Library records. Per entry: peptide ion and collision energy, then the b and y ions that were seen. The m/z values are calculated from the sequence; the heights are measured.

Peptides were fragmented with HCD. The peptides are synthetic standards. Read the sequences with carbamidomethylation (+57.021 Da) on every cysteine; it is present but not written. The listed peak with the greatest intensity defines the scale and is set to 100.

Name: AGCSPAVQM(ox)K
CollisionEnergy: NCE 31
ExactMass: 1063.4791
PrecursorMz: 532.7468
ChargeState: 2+
mz: [993.449,776.397,689.365,592.312,521.275,497.228,422.207,388.702,345.186,294.148,147.113,129.066]
relInt: [3,23,100,13,14,4,7,4,12,18,9,28]
label: ["y9","y7","y6","y5","y4","y9²⁺","y3","y7²⁺","y6²⁺","y2","y1","b2"]

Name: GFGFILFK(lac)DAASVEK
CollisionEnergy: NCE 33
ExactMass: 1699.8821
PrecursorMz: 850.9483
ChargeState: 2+
mz: [1496.800,1439.778,1292.710,1239.641,1179.626,1097.567,1066.542,919.473,719.357,635.355,604.330,533.774,533.293,522.271,462.256,409.187,375.224,276.155,262.119,205.097,147.113]
relInt: [6,1,35,1,100,1,91,53,39,5,33,4,20,16,34,33,9,15,66,41,12]
label: ["y13","y12","y11","b11","y10","b9","y9","y8","y7","b6","y6","y9²⁺","y5","b5","y4","b4","y3","y2","b3","b2","y1"]

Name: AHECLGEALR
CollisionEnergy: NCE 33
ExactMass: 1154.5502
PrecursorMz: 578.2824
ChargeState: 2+
mz: [1084.520,981.446,947.461,868.362,818.419,797.325,668.282,658.388,611.261,545.304,542.764,498.177,488.283,359.240,338.146,288.203,209.103,175.119]
relInt: [1,2,100,2,49,2,1,14,2,20,38,4,1,8,21,1,74,14]
label: ["y9","b9","y8","b8","y7","b7","b6","y6","b5","y5","y9²⁺","b4","y4","y3","b3","y2","b2","y1"]

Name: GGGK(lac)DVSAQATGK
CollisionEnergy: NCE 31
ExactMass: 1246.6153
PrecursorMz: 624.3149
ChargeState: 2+
mz: [1133.580,1076.558,1044.496,876.442,761.415,744.352,673.315,662.347,595.804,586.283,575.315,567.293,538.783,504.278,487.215,376.219,372.188,331.677,305.182,204.134,172.072,147.113,115.050]
relInt: [1,1,1,90,40,1,3,100,1,12,32,1,14,16,37,33,25,1,39,25,4,42,4]
label: ["y11","y10","b11","y9","y8","b8","b7","y7","y12²⁺","b6","y6","y11²⁺","y10²⁺","y5","b5","y4","b4","y7²⁺","y3","y2","b3","y1","b2"]

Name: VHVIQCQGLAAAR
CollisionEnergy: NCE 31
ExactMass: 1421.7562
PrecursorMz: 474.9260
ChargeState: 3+
mz: [1035.540,974.484,922.456,846.425,737.376,686.394,662.351,577.346,558.336,544.287,501.314,461.732,449.287,433.221,388.230,369.192,343.701,336.203,317.193,289.176,246.156,237.135,225.147,194.619,175.119,119.071]
relInt: [1,2,17,7,8,14,8,33,76,1,22,5,17,1,100,7,1,47,29,27,14,40,1,2,39,1]
label: ["b9","y9","b8","y8","b6","y7","y12²⁺","b5","y6","y10²⁺","y5","b8²⁺","b4","b7²⁺","y4","b6²⁺","y7²⁺","b3","y3","b5²⁺","y2","b2","b4²⁺","y4²⁺","y1","b2²⁺"]

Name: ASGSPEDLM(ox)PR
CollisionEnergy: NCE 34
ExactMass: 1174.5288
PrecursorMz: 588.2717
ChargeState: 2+
mz: [1104.499,1017.467,960.445,873.413,776.361,647.318,532.291,480.726,437.210,419.207,303.130,272.172,216.098,175.119,159.076]
relInt: [2,16,5,94,32,33,24,4,100,10,10,11,7,22,31]
label: ["y10","y9","y8","y7","y6","y5","y4","y8²⁺","y7²⁺","y3","b4","y2","b3","y1","b2"]

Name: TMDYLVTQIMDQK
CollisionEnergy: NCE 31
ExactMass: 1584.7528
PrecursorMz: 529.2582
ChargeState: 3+
mz: [962.498,952.444,863.429,762.381,723.338,634.323,624.270,521.239,511.186,432.218,390.198,348.122,275.171,233.095,147.113,138.089]
relInt: [8,9,55,13,13,74,29,81,22,31,27,70,100,75,66,8]
label: ["y8","b8","y7","y6","b6","y5","b5","y4","b4","y7²⁺","y3","b3","y2","b2","y1","y2²⁺"]

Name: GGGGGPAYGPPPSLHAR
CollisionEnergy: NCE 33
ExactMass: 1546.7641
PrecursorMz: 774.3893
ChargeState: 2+
mz: [1262.664,1165.611,1094.574,931.511,874.489,777.437,680.384,674.289,660.346,631.836,617.268,583.331,547.791,496.299,454.204,437.748,383.215,383.167,286.115,246.156,229.093,175.119]
relInt: [5,9,36,100,61,17,10,2,2,5,4,1,2,3,10,9,8,2,6,5,2,7]
label: ["y12","y11","y10","y9","y8","y7","y6","b9","y13²⁺","y12²⁺","b8","y5","y10²⁺","y4","b7","y8²⁺","y3","b6","b5","y2","b4","y1"]

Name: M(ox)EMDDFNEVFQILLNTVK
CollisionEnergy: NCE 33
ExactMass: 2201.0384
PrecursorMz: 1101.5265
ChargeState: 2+
mz: [1794.927,1564.873,1417.805,1303.762,1174.719,1075.651,1028.334,928.583,899.291,800.524,785.248,687.440,638.180,574.356,523.153,461.272,408.126,347.229,277.085,246.181,147.113]
relInt: [6,12,22,21,31,85,11,27,7,26,6,100,21,64,30,78,50,36,85,31,46]
label: ["y15","y13","y12","y11","y10","y9","b8","y8","b7","y7","b6","y6","b5","y5","b4","y4","b3","y3","b2","y2","y1"]

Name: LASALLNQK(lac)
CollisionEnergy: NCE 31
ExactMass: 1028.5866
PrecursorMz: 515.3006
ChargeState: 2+
mz: [916.510,845.473,758.441,683.409,574.320,569.366,461.235,458.759,456.282,423.240,347.193,343.198,272.160,185.128]
relInt: [64,99,1,1,62,1,37,10,19,21,11,20,27,100]
label: ["y8","y7","y6","b7","y4","b6","y3","y8²⁺","b5","y7²⁺","y2","b4","b3","b2"]

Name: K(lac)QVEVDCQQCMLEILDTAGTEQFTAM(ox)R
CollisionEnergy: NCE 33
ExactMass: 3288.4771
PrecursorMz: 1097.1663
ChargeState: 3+
mz: [1456.674,1343.590,1228.563,1187.536,1146.021,1117.510,1056.478,771.388,656.361,557.293,428.250,329.182,175.119]
relInt: [44,42,30,28,30,25,72,34,48,32,46,78,100]
label: ["y13","y12","y11","b9","b19²⁺","b18²⁺","y9","b6","b5","b4","b3","b2","y1"]

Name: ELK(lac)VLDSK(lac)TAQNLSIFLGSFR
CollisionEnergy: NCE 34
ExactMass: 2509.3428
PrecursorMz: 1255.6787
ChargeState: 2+
mz: [1969.039,1855.955,1740.928,1653.896,1453.780,1352.732,1281.695,1153.636,1039.594,926.509,839.477,727.394,726.393,579.325,542.318,466.241,443.250,409.219,322.187,175.119]
relInt: [17,18,25,17,55,40,27,17,22,32,19,26,57,30,16,56,100,10,10,29]
label: ["y17","y16","y15","y14","y13","y12","y11","y10","y9","y8","y7","y13²⁺","y6","y5","b4","y4","b3","y3","y2","y1"]

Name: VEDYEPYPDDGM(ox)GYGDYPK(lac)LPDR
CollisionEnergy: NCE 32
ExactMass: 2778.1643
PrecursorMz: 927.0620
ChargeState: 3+
mz: [1883.812,1786.759,1671.732,1556.705,1499.683,1484.552,1352.648,1295.627,1132.563,1075.542,1072.468,1023.941,960.515,942.409,896.367,836.370,797.452,700.399,636.251,507.209,500.283,480.761,399.229,387.199,344.145,290.146,229.118,175.119]
relInt: [2,1,1,1,2,2,12,8,37,9,2,8,36,35,10,1,100,13,24,13,29,8,44,80,36,2,18,38]
label: ["y16","y15","y14","y13","y12","b13","y11","y10","y9","y8","y18²⁺","y17²⁺","y7","y16²⁺","b7","y14²⁺","y6","y5","b5","b4","y4","y7²⁺","y6²⁺","y3","b3","y2","b2","y1"]